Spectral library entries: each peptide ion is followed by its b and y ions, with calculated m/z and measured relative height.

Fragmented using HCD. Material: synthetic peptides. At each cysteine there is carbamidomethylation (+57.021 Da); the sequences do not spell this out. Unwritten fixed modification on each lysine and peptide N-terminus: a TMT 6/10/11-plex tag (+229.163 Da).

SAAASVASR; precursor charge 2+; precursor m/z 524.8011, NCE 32
175.12	100	y1
317.20	22	b1
333.19	8	y3
388.24	25	b2
459.28	22	b3
519.29	16	y5
530.31	35	b4
590.33	27	y6
617.35	80	b5
661.36	27	y7
716.41	73	b6
732.40	54	y8
787.45	87	b7
874.48	56	b8

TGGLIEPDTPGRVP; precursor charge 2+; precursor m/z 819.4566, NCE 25
331.22	8	b1
388.24	2	b2
445.26	3	b3
525.31	11	y5
558.34	8	b4
626.36	100	y6
671.43	10	b5
712.39	27	b12^2
761.92	40	b13^2
800.47	43	b6
838.44	37	y8
967.48	9	y9
1012.55	70	b8
1080.57	5	y10
1113.60	8	b9
1307.70	3	y13

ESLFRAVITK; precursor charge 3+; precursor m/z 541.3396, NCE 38
295.71	2	y3^2
359.21	18	b1
376.28	45	y1
431.75	65	b5^2
446.24	16	b2
458.81	3	y6^2
467.27	11	b6^2
477.32	100	y2
516.81	13	b7^2
532.34	12	y7^2
559.33	64	b3
573.35	8	b8^2
588.89	7	y8^2
590.41	78	y3
623.87	10	b9^2
632.40	40	y9^2
689.48	28	y4
706.40	17	b4
760.51	37	y5

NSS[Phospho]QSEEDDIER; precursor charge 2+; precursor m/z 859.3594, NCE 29
175.12	57	y1
304.16	9	y2
344.21	42	b1
417.25	100	y3
431.25	15	b2
532.27	71	y4
598.24	6	b3
647.30	19	y5
776.34	18	y6
905.38	8	y7
942.38	10	b6
992.42	20	y8
1071.42	10	b7
1120.48	29	y9
1186.45	26	b8
1301.47	17	b9
1543.60	8	b11

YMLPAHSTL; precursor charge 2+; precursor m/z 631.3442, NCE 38
132.10	1	y1
233.15	2	y2
393.23	14	b1
457.24	5	y4
471.76	16	b6^2
515.27	16	b7^2
524.27	37	b2
565.80	4	b8^2
625.33	3	y6
637.36	78	b3
734.41	16	b4
805.45	100	b5
942.51	1	b6

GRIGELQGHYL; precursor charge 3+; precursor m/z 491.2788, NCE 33
132.10	2	y1
222.15	2	b2^2
295.17	22	y2
371.72	5	b5^2
428.27	3	b6^2
432.22	2	y3
489.25	2	y4
492.30	20	b7^2
520.81	86	b8^2
589.34	100	b9^2
617.30	1	y5
670.87	2	b10^2
1040.60	7	b8

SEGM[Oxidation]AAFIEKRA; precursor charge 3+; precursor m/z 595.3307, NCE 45
246.16	15	y2
302.21	100	y3^2
317.20	49	b1
366.73	6	y4^2
423.27	11	y5^2
446.24	37	b2
496.81	22	y6^2
503.27	77	b3
532.33	44	y7^2
567.85	58	y8^2
603.41	23	y3
650.30	25	b4
721.34	16	b5
732.46	14	y4
792.38	11	b6
845.54	10	y5
992.61	15	y6
1063.65	14	y7
1338.74	6	y10